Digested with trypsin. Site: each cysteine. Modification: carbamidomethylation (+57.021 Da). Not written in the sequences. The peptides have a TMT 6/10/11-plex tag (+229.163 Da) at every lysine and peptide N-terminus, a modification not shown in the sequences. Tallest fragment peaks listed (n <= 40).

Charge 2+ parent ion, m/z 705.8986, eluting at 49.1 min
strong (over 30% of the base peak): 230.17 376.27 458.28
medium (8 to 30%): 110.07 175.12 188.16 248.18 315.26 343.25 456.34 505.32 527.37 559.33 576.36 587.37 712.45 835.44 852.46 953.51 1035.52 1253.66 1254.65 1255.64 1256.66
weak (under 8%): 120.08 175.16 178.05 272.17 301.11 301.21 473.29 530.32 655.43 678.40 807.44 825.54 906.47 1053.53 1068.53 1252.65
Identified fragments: y1 +K 376.27; y2 +E 505.32; y3 +A 576.36; y5 +FE 852.46; y6 +T 953.51; y7 +D 1068.53; b1 +L 343.25; b2 +D 458.28; b3 +T 559.33; b5 +FE 835.44; b6 +A 906.47; b7 +E 1035.52; a1 315.26; a5 807.44; Imm-F 120.08; intact tag 230.17
Interpretation: LDTFEAEK (confidence 0.99)
Modifications: only the fixed ones | Calculated mass: 1409.7808 Da | Mass error: +1.3 ppm | Explained intensity: 58% | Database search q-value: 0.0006 | Observed mass: 1409.783 Da
Apparently also in the isolation window: LIAQGLPNK (2+), giving b2 456.34; b3 527.37; y3 587.37; b4 655.43; b5 712.45; b6 825.54